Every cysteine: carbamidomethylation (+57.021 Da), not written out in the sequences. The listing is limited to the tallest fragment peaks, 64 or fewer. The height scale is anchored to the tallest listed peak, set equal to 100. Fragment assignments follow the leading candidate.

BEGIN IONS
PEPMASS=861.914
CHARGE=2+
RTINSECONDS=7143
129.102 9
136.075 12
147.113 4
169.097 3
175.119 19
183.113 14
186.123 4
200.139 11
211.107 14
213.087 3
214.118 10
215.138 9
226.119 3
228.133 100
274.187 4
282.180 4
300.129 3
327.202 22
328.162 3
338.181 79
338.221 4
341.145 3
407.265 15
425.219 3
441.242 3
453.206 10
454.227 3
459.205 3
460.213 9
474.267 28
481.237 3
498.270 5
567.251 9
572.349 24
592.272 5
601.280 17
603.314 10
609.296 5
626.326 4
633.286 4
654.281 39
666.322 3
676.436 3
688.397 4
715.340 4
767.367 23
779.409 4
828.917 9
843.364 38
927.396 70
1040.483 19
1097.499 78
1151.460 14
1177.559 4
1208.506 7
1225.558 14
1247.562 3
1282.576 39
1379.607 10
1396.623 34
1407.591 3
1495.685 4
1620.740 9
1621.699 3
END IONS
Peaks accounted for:
y1 175.12
y2 338.18
y3 453.21
y4 567.25
y5 654.28
y6 767.37
y7 927.40
y8 1040.48
y9 1097.50
y10 1225.56
y11 1282.58
y12 1396.62
y13 1495.69
b2 228.13
b3 327.20
b4 441.24
b5 498.27
b6 626.33
y11-NH3^2 633.29
y12-NH3 1379.61
b2-NH3 211.11
b5-NH3 481.24
b6-NH3 609.30
b7-NH3 666.32
b8-NH3 779.41
a2 200.14
int(NV-CO) 186.12
int(NV) 214.12
int(NGQ) 300.13
int(NVN) 328.16
imm. Y 136.08
ID: LNVNGQGICLSNDYR, 0.99
Elemental formula: C71H115N23O25S | Monoisotopic mass: 1721.8155 Da | Intensity explained: 70% | Cleavages seen: 13 of 14 | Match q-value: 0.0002 | Measured neutral mass: 1721.813 Da | Order not fixed by the main ion series: L1-N2

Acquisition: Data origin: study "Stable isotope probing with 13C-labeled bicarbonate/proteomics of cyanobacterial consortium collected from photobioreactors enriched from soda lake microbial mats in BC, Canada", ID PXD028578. The sample material stems from Phormidium sp. OSCR. Sample details: material: cell pellet; treatment: 13C-bicarbonate (2% 13C); setting: stirred photobioreactor, 16:8 h light:dark. The peptides come from proteins digested with trypsin. Spectra were acquired by HCD fragmentation; the instrument was Q Exactive.